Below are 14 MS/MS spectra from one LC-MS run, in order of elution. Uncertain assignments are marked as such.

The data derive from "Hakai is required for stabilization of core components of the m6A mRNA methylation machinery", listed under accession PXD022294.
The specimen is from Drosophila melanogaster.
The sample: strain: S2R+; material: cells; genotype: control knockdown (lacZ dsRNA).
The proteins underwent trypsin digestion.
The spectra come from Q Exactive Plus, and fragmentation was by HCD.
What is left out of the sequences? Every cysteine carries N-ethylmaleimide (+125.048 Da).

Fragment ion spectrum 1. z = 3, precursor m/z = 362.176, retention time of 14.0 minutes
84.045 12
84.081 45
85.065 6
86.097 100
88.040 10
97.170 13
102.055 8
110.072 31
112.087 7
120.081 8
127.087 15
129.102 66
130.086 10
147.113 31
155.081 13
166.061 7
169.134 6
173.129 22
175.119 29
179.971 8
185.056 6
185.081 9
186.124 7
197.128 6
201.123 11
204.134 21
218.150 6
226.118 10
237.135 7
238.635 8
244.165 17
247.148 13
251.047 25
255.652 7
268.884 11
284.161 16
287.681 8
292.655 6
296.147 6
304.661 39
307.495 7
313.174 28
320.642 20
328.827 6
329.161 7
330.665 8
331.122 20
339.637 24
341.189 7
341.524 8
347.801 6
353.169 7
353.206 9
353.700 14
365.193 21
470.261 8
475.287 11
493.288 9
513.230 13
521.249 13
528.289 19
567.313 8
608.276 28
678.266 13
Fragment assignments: none
First choice: none found

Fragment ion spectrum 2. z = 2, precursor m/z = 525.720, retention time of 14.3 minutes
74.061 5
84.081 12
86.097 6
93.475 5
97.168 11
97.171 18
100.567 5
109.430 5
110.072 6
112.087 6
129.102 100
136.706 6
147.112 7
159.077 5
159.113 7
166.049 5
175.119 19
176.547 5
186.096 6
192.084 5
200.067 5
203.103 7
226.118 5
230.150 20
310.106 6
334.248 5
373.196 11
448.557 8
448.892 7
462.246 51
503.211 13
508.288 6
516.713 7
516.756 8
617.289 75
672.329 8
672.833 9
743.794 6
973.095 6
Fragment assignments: none
First choice: unidentified

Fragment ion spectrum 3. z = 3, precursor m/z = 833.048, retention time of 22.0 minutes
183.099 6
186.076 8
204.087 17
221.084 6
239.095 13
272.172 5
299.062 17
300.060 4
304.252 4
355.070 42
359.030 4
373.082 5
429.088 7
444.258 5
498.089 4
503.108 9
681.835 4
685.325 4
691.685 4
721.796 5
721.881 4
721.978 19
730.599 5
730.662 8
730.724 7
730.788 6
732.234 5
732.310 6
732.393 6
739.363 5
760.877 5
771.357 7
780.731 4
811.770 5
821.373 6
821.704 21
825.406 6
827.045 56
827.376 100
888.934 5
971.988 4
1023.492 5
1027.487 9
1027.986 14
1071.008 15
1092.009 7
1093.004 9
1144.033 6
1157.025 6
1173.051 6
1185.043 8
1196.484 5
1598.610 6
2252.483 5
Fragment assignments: none
First choice: none found

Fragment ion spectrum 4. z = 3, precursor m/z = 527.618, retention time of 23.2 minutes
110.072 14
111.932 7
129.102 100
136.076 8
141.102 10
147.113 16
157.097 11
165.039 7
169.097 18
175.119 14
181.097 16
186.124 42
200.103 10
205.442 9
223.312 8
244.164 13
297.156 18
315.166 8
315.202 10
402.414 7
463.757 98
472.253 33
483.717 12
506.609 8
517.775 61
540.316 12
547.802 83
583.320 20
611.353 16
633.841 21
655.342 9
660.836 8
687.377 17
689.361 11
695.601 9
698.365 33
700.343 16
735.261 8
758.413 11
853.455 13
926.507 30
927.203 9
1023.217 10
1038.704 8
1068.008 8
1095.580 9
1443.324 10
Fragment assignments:
mz,ion
175.12,y1 +R
472.25,y4 +PAE
687.38,y6 +SK
758.41,y7 +A
926.51,y9 +PA
463.76,y9^2
547.80,y11^2 +PA
583.32,y12^2 +A
655.34,b7
First choice: SKEAAPAPAASKPAER (confidence 0.90)
Taxon: Drosophila melanogaster

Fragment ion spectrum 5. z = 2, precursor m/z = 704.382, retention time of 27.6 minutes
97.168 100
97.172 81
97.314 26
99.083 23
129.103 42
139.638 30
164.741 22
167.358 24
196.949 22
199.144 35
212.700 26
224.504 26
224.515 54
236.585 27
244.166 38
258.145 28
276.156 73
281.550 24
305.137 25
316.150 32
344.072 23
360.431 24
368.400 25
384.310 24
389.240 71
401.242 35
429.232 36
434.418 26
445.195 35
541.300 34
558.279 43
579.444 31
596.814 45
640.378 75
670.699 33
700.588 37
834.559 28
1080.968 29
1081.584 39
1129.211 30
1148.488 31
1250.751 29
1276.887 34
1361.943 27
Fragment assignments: none
First choice: not identified

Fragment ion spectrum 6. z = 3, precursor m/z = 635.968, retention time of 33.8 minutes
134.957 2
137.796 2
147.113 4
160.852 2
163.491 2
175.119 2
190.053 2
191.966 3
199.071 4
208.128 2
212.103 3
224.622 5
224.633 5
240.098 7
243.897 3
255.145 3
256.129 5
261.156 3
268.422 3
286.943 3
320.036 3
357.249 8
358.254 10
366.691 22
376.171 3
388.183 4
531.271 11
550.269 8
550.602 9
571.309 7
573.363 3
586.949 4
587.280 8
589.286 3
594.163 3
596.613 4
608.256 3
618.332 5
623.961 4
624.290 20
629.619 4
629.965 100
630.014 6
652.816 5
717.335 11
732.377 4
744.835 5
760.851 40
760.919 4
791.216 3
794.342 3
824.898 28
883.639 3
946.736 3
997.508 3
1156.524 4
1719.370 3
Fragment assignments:
mz,ion
175.12,y1 +R
732.38,y6
366.69,y6^2
531.27,y9^2 +TLD
652.82,y11^2 +QD
717.34,y12^2 +E
760.85,y13^2 +S
824.90,y14^2 +K
550.27,y14^3
240.10,b2-18
629.97,precursor-18^3
550.60,y14^3 iso1
First choice: EQKSEQDTLDGETNRR (confidence 0.90)
Taxon: Drosophila melanogaster

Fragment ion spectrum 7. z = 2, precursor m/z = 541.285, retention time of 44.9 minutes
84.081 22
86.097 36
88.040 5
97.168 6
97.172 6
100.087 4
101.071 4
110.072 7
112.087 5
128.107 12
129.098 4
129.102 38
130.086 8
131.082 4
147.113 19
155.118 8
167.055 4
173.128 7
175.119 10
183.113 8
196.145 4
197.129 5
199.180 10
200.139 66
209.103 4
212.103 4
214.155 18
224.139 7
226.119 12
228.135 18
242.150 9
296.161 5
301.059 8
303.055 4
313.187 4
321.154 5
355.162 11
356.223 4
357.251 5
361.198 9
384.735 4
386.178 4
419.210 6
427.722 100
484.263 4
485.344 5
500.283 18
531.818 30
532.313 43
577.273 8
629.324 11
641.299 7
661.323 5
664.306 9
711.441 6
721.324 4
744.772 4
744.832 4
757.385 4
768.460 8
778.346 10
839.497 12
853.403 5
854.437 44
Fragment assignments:
mz,ion
147.11,y1 +K
500.28,y5
629.32,y6 +E
757.39,y7 +Q
854.44,y8 +P
427.72,y8^2
484.26,y9^2 +L
228.14,b2 +NL
129.10,y1-18
130.09,y1-17
419.21,y8-17^2
200.14,a2
226.12,int. PQ
355.16,int. PQE
84.08,imm. K-17
86.10,imm. L/I
101.07,imm. Q
First choice: NLPQEPANAK (confidence 0.95)
Taxon: Drosophila melanogaster

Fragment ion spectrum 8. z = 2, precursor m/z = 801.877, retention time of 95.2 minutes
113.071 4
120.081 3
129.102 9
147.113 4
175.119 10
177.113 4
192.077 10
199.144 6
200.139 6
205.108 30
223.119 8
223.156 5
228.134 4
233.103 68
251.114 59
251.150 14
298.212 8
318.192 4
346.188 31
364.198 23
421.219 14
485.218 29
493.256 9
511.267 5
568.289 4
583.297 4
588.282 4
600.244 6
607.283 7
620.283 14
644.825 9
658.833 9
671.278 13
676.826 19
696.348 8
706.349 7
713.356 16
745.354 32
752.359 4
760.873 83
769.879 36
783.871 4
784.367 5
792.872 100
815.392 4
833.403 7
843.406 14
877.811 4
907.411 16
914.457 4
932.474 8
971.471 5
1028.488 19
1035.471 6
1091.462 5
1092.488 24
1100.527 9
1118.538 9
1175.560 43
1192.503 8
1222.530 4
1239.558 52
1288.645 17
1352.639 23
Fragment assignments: none
First choice: no reliable match

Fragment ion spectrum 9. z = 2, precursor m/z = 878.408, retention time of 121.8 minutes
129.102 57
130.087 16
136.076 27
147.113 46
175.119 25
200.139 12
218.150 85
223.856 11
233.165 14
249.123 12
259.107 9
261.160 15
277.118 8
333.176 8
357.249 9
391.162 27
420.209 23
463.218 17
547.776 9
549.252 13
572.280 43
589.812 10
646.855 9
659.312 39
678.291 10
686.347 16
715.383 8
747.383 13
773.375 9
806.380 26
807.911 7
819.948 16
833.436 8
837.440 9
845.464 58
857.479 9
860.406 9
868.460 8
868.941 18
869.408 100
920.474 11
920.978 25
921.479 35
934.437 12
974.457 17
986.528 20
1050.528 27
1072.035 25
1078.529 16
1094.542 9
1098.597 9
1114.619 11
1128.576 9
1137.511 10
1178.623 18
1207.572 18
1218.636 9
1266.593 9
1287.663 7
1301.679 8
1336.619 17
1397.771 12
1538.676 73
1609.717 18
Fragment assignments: none
First choice: unassigned

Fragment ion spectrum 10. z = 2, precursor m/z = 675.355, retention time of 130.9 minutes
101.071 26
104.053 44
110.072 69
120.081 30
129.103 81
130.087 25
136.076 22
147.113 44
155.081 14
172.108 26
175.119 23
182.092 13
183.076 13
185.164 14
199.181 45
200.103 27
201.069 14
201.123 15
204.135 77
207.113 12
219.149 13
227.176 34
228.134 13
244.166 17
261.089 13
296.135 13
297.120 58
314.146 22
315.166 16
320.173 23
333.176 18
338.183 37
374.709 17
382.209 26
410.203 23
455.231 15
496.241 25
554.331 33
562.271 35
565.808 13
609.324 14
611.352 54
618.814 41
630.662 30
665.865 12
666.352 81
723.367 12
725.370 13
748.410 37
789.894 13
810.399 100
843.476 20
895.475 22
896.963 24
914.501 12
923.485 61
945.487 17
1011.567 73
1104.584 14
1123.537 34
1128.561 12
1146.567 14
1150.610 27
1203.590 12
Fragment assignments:
mz,ion
147.11,y1 +K
204.14,y2 +G
333.18,y3 +E
496.24,y4 +Y
609.32,y5 +L
723.37,y6 +N
810.40,y7 +S
923.49,y8 +I
1150.61,y10 +NL
200.10,b2 +QA
314.15,b3 +N
1203.59,b11
129.10,y1-18
130.09,y1-17
315.17,y3-18
182.09,b2-18
183.08,b2-17
296.14,b3-18
297.12,b3-17
410.20,b4-17
1128.56,b10-18
101.07,a1
172.11,a2
666.35,precursor-18^2
199.18,int. LI-28
201.12,int. IS
227.18,int. LI
228.13,int. NL
136.08,imm. Y
First choice: QANLISNLYEGK (confidence 0.99)
Taxon: Drosophila melanogaster

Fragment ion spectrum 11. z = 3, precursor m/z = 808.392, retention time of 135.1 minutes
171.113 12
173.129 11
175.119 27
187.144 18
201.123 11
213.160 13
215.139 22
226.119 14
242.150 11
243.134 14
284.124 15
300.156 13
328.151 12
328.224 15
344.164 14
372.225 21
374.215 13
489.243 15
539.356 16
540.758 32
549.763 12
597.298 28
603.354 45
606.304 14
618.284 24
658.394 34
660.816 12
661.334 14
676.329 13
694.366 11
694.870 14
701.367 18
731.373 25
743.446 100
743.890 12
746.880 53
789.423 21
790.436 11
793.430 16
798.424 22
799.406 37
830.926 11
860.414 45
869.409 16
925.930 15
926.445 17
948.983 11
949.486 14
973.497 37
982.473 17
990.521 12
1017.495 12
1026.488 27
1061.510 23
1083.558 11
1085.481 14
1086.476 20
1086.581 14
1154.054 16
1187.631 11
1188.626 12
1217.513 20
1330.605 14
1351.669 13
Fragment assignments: none
First choice: unassigned

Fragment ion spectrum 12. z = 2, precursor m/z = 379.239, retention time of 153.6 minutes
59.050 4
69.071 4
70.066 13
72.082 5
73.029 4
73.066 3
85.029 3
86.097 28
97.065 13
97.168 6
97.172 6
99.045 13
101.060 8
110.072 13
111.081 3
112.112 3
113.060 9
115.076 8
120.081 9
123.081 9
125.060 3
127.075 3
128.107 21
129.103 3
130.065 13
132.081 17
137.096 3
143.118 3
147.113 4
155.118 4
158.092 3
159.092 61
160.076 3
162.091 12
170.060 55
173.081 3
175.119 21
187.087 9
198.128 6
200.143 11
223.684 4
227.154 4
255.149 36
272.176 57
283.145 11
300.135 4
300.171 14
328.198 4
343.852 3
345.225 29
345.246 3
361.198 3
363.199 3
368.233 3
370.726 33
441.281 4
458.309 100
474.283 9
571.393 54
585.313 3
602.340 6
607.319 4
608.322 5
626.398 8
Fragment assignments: none
First choice: no reliable match

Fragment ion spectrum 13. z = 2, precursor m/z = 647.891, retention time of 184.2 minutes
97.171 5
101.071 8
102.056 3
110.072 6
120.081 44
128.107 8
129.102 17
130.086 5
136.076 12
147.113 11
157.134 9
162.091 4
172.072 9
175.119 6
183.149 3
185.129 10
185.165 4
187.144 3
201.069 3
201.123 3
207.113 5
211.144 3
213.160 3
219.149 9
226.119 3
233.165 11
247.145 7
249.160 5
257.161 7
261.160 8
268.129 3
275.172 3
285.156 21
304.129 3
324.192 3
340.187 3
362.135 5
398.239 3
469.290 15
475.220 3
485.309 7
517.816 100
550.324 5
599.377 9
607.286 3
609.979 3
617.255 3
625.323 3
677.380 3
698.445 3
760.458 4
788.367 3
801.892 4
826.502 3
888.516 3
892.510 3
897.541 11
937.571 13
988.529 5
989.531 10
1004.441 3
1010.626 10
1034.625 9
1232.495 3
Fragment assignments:
mz,ion
147.11,y1 +K
275.17,y2 +Q
485.31,y4 +PI
937.57,y8
469.29,y8^2
1034.63,y9 +P
517.82,y9^2
261.16,b2 +IF
129.10,y1-18
130.09,y1-17
257.16,y2-18
233.17,a2
183.15,int. LP-28
211.14,int. LP
340.19,int. PEL
550.32,int. PPELL
101.07,imm. Q
102.06,imm. E
120.08,imm. F
First choice: IFPPELLPIQK (confidence 0.55); or NGLLAQVPEILK (confidence 0.10)
Different peptides fit this precursor.

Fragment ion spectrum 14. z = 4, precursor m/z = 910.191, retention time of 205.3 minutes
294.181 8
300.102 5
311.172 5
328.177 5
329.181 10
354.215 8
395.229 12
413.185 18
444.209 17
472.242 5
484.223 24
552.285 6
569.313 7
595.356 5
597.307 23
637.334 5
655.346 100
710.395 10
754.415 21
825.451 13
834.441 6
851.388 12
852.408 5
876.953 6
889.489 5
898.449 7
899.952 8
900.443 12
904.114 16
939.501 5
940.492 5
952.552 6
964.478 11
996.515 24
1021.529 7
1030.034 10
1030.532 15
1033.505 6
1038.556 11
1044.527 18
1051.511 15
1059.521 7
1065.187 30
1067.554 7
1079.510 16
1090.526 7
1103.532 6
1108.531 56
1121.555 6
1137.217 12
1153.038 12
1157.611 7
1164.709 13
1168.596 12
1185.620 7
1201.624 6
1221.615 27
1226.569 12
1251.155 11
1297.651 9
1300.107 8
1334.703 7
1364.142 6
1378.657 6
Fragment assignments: none
First choice: not identified